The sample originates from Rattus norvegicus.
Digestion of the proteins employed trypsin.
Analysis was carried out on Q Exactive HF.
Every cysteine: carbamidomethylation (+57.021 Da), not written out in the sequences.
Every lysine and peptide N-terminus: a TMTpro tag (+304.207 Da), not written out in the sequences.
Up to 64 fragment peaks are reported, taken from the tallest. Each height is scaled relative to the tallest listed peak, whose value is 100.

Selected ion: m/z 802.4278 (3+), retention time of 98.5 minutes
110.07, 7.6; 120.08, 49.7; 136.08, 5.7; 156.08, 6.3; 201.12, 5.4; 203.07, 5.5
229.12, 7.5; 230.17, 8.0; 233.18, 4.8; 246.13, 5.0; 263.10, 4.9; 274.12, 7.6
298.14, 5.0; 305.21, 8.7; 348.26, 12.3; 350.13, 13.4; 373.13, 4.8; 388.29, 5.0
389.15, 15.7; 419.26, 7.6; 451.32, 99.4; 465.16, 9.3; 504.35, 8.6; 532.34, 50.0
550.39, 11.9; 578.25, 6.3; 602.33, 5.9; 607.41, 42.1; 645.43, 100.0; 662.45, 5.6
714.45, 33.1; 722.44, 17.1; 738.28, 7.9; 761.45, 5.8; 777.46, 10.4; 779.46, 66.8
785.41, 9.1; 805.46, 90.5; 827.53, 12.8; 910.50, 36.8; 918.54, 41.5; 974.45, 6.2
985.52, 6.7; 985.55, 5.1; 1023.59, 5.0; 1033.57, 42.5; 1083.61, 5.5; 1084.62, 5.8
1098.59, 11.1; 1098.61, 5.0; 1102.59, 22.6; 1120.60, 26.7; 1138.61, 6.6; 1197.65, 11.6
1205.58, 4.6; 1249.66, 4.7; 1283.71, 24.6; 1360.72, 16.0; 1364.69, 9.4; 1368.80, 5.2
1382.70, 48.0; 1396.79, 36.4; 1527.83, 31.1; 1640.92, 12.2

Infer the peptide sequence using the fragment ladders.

Precursor m/z 802.4278 at 3+ works out to 2404.262 Da neutral mass.

y ions read from the C-terminal end; the starting point is water plus a proton (19.018):
y1 451.32: +432.30 = K(+304.21)
y2 550.39: +99.07 = V
y3 607.41: +57.02 = G
y4 722.44: +115.03 = D
y5 779.46: +57.02 = G
y6 910.50: +131.04 = M
y7 1023.59: +113.09 = L/I
y8 1138.61: +115.02 = D
Spacing between the final y ion and MH+: 1266.66 = a gap (residues unknown)

Start at 1.007 (a proton) and follow the b series from the N-terminus:
b ion 419.26: +418.25 = a gap consistent with N, or G + G, after taking off the terminal +304.21
b ion 532.34: +113.08 = L/I
b ion 645.43: +113.09 = L/I
b ion 805.46: +160.03 = C(+57.02)
b ion 918.54: +113.08 = L/I
b ion 1033.57: +115.03 = D
b ion 1120.60: +87.03 = S
b ion 1382.70: +262.10 = a gap that may be D + F, or M + M (this step gives no order)

Across the two ladders, b 1120.60 to the complement of y 1138.61: 147.07 = F

Partial sequence: <418.25>LLCLDSFDLMGDGVK. Mass does not tell L from I, so L stands for either.

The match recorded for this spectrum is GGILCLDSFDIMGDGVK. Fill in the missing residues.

The gap of 418.25 is [+304.2071]-GG, calculated 418.250.
Its calculated mass is 2404.263 Da, and the precursor gives 2404.262.

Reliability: confident
Interpreted peaks: F immonium (120.08), LD-CO internal (201.12), DS internal (203.07), LD internal (229.12), LC-CO internal (246.13), FD internal (263.10), LC internal (274.12), intact tag (305.21), DSF internal (350.13), CLD internal (389.15), b(2) (419.26), y(1) (451.32), DSFD internal (465.16), a(3) (504.35), b(3) (532.34), y(2) (550.39), y(3) (607.41), b(4) (645.43), y(4) (722.44), y(5)-H2O (761.45), a(5) (777.46), y(5) (779.46), b(5) (805.46), y(6) (910.50), b(6) (918.54), y(7) (1023.59), b(7) (1033.57), b(8)-H2O (1102.59), b(8) (1120.60), y(8) (1138.61), b(9)-H2O (1249.66), b(10)-H2O (1364.69), b(10) (1382.70)